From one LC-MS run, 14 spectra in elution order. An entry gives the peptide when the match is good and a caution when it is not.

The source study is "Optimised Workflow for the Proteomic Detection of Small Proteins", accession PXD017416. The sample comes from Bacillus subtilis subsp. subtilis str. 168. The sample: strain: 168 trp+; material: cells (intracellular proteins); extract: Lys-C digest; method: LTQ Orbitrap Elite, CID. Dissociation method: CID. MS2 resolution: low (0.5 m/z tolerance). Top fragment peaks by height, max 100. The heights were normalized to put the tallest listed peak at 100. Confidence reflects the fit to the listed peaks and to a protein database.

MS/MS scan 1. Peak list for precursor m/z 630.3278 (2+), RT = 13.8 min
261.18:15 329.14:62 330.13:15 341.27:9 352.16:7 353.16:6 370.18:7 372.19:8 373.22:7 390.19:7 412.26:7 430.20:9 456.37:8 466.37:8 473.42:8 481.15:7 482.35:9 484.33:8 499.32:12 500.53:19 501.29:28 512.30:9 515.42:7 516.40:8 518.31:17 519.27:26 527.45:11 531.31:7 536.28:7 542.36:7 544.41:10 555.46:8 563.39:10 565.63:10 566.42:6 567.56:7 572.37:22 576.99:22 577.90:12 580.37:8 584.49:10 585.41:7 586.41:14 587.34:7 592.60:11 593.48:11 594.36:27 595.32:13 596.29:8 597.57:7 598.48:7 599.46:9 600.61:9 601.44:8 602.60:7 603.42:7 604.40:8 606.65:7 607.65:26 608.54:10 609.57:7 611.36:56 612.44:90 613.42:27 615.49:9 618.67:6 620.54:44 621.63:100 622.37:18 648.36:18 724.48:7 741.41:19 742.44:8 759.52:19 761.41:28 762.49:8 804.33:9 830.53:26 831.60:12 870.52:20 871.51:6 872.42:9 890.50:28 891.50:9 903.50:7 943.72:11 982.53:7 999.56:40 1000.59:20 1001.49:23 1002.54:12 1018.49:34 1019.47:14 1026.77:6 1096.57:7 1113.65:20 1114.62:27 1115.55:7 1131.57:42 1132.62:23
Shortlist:
#1 KLQELEEENK (0.99)
Interpreted peaks:
precursor-H2O++	621.63
b5	612.44
y9	1131.57
b8	999.56
y8	1018.49
y6	761.41
y7	890.50
b5-H2O	594.36
y9-NH3	1114.62
b5 M+1	613.42
y4	519.27
y9 M+1	1132.62
y8-NH3	1001.49
b9	1113.65
b7	870.52
b8 M+1	1000.59
b6	741.41
y5	648.36
y2	261.18
y8 M+1	1019.47
b5-H2O M+1	595.32
y8-NH3 M+1	1002.54
b4	499.32
y7 M+1	891.50
y7-H2O	872.42
b4-NH3	482.35
y6 M+1	762.49
b6 M+1	742.44
y3	390.19
y9-NH3 M+1	1115.55
b9-NH3	1096.57
b8-NH3	982.53
b6-NH3	724.48
b3	370.18
b7 M+1	871.51

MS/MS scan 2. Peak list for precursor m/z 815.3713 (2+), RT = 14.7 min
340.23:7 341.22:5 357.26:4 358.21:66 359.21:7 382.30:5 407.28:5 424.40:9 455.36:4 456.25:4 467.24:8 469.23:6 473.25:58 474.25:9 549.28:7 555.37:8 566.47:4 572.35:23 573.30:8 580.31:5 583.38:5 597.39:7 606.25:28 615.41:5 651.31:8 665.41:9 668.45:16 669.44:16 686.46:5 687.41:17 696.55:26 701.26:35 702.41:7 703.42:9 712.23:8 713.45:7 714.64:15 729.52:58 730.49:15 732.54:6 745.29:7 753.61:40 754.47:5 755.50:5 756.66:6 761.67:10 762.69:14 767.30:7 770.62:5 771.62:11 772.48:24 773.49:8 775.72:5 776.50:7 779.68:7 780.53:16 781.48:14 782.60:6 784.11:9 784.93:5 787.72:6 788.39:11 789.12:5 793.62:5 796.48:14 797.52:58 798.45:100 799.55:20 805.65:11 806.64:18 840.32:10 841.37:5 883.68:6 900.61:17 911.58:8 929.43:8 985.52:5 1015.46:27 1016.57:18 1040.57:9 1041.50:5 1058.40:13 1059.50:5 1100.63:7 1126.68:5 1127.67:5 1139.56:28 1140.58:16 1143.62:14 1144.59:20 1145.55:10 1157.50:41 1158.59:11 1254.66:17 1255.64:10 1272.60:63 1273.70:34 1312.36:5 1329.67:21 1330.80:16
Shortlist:
#1 ATGAGQQ(+0.98)DQAEVDPNK (0.40)
#2 ATGAGQ(+0.98)QDQAEVDPNK (0.35)
#3 something else (0.25)
The peaks do not settle the modification site.
Interpreted peaks, taking the likeliest candidate:
y3 or b5	358.21
y11	1272.60
y4	473.25
y14++	729.52
b12	1157.50
y6	701.26
y11 M+1	1273.70
b12-H2O	1139.56
y9	1015.46
y7	772.48
y5	572.35
y12	1329.67
y10	1144.59
y9 M+1	1016.57
precursor-H2O++	806.64
y8	900.61
b12-H2O M+1	1140.58
y12 M+1	1330.80
b11	1058.40
b12 M+1	1158.59
b9-H2O	840.32
y10 M+1	1145.55
y4 M+1	474.25
y12++	665.41
b8-H2O	712.23
y7 M+1	773.49
y5 M+1	573.30
y5-NH3	555.37
b10	929.43
b7-H2O	597.39
b6-NH3	469.23
b11 M+1	1059.50
b7	615.41
y4-NH3	456.25

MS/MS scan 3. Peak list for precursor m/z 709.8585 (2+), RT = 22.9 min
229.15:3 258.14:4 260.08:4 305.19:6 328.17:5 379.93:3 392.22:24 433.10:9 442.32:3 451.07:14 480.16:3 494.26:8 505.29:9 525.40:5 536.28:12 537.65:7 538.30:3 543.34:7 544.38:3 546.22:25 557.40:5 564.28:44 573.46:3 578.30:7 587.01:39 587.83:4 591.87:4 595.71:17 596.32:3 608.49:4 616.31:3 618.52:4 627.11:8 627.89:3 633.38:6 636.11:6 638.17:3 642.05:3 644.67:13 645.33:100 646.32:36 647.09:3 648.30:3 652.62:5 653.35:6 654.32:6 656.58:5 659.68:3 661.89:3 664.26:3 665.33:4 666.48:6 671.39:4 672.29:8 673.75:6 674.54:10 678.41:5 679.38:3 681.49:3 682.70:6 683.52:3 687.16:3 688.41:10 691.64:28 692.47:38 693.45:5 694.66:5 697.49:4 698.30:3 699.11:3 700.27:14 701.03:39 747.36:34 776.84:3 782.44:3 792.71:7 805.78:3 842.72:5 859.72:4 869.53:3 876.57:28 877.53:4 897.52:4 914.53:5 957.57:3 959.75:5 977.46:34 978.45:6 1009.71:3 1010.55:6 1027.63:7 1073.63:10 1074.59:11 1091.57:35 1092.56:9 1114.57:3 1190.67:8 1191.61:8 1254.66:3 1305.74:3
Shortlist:
#1 IN(+0.98)VNTENQISSAK (0.99)
Interpreted peaks:
precursor-H2O++	701.03
y11-H2O++	587.01
y10	1091.57
y7	747.36
y9	977.46
y8	876.57
y10++	546.22
y4	392.22
y11++	595.71
y10-NH3	1074.59
y5	505.29
y10 M+1	1092.56
b6	672.29
y11	1190.67
b9	1027.63
b5	543.34
b9-NH3	1010.55
y3	305.19
b6-H2O	654.32
y9 M+1	978.45
y6	633.38
b8	914.53
b3	328.17
y8 M+1	877.53
b10	1114.57
b12-H2O	1254.66
b4	442.32
b5 M+1	544.38
y6-NH3	616.31
b2	229.15

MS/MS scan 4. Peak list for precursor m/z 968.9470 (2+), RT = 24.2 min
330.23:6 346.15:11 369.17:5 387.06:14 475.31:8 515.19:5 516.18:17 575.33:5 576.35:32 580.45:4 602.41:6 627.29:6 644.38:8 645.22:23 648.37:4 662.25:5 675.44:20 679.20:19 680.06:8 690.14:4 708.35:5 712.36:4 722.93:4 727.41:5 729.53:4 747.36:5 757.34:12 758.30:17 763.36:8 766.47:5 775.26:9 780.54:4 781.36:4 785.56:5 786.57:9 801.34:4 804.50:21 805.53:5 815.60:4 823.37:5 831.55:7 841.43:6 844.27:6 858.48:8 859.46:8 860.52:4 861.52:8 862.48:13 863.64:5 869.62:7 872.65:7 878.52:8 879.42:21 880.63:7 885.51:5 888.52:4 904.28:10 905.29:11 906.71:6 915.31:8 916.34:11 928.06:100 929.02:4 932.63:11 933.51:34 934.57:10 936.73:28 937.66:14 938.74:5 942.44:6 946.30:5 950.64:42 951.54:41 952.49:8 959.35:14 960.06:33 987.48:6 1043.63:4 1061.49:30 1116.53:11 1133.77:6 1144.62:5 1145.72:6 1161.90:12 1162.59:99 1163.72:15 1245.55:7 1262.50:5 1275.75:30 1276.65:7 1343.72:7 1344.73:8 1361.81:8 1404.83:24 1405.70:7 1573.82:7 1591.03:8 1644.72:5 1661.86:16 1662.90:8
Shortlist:
#1 QM(+15.99)AGEEITQEEVTQ(+0.98)AQK (0.90)
#2 QM(+15.99)AGEEITQEEVTQAQ(+0.98)K (0.05)
The peaks do not settle the modification site.
Interpreted peaks, taking the likeliest candidate:
y10	1162.59
y8	933.51
precursor-H2O++	960.06
y5	576.35
y11	1275.75
y9	1061.49
y12	1404.83
b6-NH3	645.22
y7	804.50
y6	675.44
b5-NH3	516.18
b7-NH3	758.30
y15	1661.86
y10 M+1	1163.72
b4-NH3	387.06
b7-H2O	757.34
b10-NH3	1116.53
y3	346.15
y16++	905.29
y8 M+1	934.57
b7	775.26
y15 M+1	1662.90
b8-NH3	859.46
b8-H2O	858.48
y4	475.31
b6-H2O	644.38
b12-H2O	1343.72
y11 M+1	1276.65
y15++	831.55
y12 M+1	1405.70
b11-NH3	1245.55
b3-NH3	330.23
b9-NH3	987.48
b5-H2O	515.19
y7 M+1	805.53
b11	1262.50
a7	747.36
y10-H2O	1144.62
b6	662.25
y9-H2O	1043.63
b8-NH3 M+1	860.52

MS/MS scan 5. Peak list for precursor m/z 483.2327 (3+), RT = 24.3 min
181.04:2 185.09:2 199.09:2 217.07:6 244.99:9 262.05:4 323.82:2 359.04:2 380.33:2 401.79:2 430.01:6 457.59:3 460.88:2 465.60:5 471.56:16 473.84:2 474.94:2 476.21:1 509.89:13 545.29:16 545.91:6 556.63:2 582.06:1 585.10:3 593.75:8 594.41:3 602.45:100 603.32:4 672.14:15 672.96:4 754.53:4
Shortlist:
#1 DENAC(+57.02)VIIRDDK (0.99)
Interpreted peaks:
y10++	602.45
y9++	545.29
b6-NH3	672.14
y8++	509.89
b2	244.99
a2	217.07
y2	262.05
b6-NH3 M+1	672.96
y6++	380.33

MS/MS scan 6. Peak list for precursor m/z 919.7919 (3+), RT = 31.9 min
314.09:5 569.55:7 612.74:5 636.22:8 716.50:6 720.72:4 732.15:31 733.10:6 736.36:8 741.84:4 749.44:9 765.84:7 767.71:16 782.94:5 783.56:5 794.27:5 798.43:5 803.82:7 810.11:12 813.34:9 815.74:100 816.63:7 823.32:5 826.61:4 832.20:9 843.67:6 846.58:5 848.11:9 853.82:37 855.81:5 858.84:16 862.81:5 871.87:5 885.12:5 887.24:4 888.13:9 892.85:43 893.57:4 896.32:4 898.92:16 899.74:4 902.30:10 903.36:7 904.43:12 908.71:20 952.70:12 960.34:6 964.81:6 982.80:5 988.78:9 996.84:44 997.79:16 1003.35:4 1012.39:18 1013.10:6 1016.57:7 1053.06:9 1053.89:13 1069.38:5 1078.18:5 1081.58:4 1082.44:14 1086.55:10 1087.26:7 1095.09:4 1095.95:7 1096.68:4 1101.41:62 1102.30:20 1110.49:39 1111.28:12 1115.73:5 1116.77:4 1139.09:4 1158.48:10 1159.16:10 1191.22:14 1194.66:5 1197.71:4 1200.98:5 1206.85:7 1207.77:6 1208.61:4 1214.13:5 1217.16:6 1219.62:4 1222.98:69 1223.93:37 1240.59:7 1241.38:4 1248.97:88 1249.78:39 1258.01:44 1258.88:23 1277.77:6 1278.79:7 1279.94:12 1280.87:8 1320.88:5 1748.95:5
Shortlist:
#1 QANPQGGISNQEAPIHVSNVM(+15.99)PLDPK (0.99)
Interpreted peaks:
y23+++ or y7	815.74
b24-H2O++ or b24-NH3++	1248.97
y23++	1222.98
y18++	996.84
b24++	1258.01
y21++	1110.49
y24+++	853.82
y13++	732.15
b20-H2O++	1012.39
y14++	767.71
b23-H2O++	1191.22
y24++	1279.94
y19++	1053.06
y15++	832.20
b8-NH3	749.44
b16-NH3++ or b16-H2O++	813.34
b7-NH3	636.22
y9	1016.57
y6	716.50
y10	1115.73
b3	314.09
y7-NH3	798.43
b21++	1095.09
y10 M+1	1116.77
y20++	1081.58

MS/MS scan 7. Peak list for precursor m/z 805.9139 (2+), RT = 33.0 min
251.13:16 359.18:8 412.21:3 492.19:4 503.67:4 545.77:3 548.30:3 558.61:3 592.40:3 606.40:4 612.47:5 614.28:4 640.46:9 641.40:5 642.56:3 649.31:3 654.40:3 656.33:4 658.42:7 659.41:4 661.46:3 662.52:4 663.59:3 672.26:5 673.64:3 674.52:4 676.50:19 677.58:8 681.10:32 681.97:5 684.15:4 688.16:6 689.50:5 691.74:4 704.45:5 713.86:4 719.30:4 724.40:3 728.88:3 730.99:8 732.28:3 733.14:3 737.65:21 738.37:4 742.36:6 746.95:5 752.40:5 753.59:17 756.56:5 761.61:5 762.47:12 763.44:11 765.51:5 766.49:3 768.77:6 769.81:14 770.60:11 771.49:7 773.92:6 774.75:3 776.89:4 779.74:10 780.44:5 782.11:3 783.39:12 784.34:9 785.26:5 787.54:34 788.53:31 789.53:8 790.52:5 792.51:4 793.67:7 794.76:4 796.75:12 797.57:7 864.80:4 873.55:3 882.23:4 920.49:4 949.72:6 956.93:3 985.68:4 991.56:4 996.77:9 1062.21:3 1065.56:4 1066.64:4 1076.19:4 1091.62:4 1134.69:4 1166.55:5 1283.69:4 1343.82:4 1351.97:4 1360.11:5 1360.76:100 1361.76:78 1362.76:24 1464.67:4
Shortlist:
#1 HLPAQ(+0.98)DEQVFNAIK (0.65)
#2 HLPAQDEQ(+0.98)VFNAIK (0.25)
The peaks do not settle the modification site.
Interpreted peaks, taking the likeliest candidate:
y12	1360.76
y12 M+1	1361.76
y12++	681.10
y13++	737.65
b12++	676.50
b2	251.13
precursor-H2O++	796.75
b10	1166.55
b8	920.49
b13	1464.67
b5	548.30
y5	592.40

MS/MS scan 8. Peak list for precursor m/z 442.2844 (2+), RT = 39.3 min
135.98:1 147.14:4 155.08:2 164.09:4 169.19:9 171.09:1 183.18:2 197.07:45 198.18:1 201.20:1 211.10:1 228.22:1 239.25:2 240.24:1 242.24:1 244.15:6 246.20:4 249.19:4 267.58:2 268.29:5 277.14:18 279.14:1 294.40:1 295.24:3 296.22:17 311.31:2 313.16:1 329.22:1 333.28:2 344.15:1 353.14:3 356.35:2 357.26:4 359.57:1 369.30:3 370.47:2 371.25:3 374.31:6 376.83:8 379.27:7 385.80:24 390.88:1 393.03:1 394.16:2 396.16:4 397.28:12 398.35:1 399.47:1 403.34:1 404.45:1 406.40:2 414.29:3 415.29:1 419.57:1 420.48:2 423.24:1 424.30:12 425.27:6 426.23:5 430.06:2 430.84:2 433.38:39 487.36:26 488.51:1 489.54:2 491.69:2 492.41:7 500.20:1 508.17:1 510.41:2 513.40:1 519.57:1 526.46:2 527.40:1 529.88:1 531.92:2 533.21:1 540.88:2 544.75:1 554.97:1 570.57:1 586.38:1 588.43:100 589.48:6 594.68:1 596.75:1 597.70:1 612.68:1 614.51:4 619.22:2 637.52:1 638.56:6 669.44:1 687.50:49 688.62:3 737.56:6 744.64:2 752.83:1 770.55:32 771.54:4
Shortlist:
#1 (+26.02)-LGVTLQVK (0.25)
#2 something else (0.75)
Interpreted peaks:
y5	588.43
y6	687.50
b2	197.07
precursor-H2O++	433.38
y4	487.36
b3	296.22
b4	397.28
a2	169.19
b5-H2O	492.41
b4-H2O	379.27
b7	737.56
b6	638.56
y5 M+1	589.48
y3	374.31
a3	268.29
y1	147.14
y3-NH3	357.26
y2	246.20
a4	369.30
y6 M+1	688.62
y7	744.64
b4 M+1	398.35
y4 M+1	488.51

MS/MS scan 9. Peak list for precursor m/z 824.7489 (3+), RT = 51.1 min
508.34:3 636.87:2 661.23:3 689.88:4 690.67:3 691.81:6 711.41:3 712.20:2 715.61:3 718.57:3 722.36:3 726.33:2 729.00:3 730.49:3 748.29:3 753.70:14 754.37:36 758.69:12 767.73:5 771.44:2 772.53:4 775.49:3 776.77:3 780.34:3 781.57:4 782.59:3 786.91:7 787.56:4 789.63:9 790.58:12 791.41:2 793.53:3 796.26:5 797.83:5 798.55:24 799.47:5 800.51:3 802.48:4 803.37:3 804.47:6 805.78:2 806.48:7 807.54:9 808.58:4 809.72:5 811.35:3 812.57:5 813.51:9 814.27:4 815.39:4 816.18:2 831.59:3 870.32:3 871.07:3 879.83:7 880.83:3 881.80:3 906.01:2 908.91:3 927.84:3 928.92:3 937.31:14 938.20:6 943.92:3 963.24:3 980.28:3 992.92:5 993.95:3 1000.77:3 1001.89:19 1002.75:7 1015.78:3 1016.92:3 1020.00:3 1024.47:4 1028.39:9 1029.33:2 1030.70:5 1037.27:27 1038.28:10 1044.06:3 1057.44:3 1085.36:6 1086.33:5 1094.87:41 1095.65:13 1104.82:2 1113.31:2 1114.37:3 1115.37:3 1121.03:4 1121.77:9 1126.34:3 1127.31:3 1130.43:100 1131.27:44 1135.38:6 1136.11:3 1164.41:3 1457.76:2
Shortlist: unidentified

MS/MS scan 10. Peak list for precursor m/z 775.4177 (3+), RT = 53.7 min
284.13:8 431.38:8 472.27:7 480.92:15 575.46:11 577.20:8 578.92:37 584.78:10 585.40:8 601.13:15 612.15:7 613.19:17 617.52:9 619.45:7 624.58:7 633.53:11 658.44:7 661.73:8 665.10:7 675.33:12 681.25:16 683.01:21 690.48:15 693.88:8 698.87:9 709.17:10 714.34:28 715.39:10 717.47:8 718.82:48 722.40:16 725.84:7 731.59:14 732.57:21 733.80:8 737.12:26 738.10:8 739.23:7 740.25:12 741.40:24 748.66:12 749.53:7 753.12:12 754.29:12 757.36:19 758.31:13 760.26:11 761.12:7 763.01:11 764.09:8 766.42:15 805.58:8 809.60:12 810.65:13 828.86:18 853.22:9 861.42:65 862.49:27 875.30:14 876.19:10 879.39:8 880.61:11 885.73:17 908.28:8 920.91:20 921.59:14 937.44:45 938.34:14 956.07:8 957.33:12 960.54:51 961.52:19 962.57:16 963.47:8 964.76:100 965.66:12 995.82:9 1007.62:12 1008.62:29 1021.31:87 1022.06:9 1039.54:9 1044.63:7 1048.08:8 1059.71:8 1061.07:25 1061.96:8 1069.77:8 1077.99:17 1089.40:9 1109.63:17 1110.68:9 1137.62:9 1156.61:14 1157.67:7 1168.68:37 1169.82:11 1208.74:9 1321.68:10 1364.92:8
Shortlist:
#1 GLLISAIRDNDPVVFLEHM(+57.02)K (0.40)
#2 GLLISAIRDNDPVVFLEH(+57.02)MK (0.30)
#3 something else (0.30)
The peaks do not settle the modification site.
Interpreted peaks, taking the likeliest candidate:
y16++	964.76
y17++	1021.31
y6	861.42
y7	960.54
y18+++	718.82
b11	1168.68
y9++	578.92
y5	714.34
b14++	732.57
b13++	683.01
y15++	920.91
y7 M+1	961.52
y13++	828.86
y14++	885.73
y17+++	681.25
y4	601.13
y7++	480.92
y9	1156.61
b11 M+1	1169.82
b12++	633.53
y5 M+1	715.39
b11++ or y14-H2O+++	584.78
b18++	995.82
b3	284.13
y6++	431.38
b13	1364.92
y8	1059.71
b12-H2O++	624.58
y9 M+1	1157.67
y3	472.27

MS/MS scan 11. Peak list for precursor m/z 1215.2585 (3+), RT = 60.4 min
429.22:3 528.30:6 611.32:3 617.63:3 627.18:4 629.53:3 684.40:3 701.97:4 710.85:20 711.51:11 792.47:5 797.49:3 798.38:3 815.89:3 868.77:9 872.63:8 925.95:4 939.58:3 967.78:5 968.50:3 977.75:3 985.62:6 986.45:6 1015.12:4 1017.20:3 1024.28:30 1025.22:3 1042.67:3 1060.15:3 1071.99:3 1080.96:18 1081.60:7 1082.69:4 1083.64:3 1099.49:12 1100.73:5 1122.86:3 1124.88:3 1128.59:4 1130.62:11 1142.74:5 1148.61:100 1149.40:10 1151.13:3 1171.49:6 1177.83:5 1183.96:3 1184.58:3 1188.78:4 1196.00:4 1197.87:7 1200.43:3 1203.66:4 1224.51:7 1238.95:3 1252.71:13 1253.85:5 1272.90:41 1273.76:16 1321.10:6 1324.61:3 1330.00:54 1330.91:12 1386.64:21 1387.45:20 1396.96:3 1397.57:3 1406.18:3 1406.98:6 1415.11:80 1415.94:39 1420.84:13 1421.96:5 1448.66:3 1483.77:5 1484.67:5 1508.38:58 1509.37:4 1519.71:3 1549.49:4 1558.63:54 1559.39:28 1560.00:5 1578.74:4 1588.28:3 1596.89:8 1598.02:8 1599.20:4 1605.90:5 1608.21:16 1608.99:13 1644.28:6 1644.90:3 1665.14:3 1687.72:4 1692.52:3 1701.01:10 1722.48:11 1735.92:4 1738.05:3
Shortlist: no peptide assigned

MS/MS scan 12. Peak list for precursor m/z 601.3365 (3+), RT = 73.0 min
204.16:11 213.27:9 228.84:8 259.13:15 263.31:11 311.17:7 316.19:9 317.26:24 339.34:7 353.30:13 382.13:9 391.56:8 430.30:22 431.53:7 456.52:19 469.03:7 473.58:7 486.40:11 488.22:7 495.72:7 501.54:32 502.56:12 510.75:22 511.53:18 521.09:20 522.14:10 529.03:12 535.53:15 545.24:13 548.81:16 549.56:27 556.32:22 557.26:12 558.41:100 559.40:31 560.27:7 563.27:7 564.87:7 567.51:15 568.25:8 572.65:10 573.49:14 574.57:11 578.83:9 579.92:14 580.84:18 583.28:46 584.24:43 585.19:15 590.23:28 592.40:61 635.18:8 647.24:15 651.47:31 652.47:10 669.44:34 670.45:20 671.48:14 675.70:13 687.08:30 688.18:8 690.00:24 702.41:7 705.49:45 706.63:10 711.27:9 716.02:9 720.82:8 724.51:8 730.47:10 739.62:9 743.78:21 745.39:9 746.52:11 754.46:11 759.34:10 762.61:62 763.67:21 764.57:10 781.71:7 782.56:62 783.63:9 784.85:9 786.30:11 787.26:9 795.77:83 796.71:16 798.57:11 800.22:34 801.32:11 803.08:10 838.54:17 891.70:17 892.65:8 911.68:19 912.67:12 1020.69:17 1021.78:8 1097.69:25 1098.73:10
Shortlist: not identified

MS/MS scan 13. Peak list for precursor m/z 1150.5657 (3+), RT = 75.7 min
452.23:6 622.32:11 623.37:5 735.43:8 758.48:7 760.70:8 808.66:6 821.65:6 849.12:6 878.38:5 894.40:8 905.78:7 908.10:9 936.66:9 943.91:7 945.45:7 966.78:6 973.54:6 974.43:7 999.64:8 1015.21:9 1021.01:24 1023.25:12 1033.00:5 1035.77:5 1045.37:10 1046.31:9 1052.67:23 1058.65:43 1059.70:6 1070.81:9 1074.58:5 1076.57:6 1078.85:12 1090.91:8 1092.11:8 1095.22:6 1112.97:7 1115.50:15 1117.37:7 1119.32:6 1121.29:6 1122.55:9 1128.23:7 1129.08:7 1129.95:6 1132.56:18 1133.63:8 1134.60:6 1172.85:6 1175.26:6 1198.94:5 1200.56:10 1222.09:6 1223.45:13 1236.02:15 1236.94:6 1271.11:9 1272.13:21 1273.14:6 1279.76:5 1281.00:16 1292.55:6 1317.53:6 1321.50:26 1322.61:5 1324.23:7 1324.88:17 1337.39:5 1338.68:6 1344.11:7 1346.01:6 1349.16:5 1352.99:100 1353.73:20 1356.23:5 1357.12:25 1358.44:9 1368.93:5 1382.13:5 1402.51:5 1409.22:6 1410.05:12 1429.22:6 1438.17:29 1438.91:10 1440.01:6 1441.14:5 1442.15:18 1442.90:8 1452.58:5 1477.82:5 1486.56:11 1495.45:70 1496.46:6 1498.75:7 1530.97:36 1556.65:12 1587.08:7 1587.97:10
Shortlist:
#1 YLLANGLGSDTDIAVQ(+0.98)DDIEEEESLDIVRQK (0.35)
#2 YLLAN(+0.98)GLGSDTDIAVQDDIEEEESLDIVRQK (0.30)
#3 YLLANGLGSDTDIAVQDDIEEEESLDIVRQ(+0.98)K (0.15)
#4 something else (0.20)
The peaks do not settle the modification site.
Interpreted peaks, taking the likeliest candidate:
y24++	1352.99
y27++	1495.45
y29+++	1058.65
y28++	1530.97
y26++	1438.17
y28+++	1021.01
y22-H2O++	1272.13
y23++	1324.88
y22++ or b24-H2O++	1281.00
y19++	1115.50
y21++	1223.45
y25++	1410.05
y13	1587.97
y6	758.48

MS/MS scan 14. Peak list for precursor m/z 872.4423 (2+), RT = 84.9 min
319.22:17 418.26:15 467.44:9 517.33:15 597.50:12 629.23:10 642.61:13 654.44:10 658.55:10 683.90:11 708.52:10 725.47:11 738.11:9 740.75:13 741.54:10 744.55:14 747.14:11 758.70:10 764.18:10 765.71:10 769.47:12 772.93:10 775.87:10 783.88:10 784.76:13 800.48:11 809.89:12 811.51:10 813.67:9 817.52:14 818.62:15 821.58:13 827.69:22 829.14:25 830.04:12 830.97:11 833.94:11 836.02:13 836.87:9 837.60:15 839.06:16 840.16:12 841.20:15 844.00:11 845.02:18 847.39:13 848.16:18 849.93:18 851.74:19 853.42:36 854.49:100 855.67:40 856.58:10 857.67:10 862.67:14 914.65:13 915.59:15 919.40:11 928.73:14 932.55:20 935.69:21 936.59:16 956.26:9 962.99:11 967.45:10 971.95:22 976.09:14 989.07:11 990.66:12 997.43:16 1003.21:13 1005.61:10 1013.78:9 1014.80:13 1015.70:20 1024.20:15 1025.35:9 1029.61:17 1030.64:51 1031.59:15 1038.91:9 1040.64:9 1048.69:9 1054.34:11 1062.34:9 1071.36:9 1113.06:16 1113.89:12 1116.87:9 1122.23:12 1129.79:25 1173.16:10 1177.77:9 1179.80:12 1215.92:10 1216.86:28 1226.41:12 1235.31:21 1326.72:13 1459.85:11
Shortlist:
#1 LDAEVSVDGNNLVVN(+0.98)GK (0.80)
#2 something else (0.20)
Interpreted peaks:
y10	1030.64
y12	1216.86
y11	1129.79
y3	319.22
y5	517.33
y10 M+1	1031.59
y4	418.26
y9	915.59
y7	744.55
b13	1326.72
b6-H2O	597.50
y15++	758.70
y13++	658.55
b8-H2O	811.51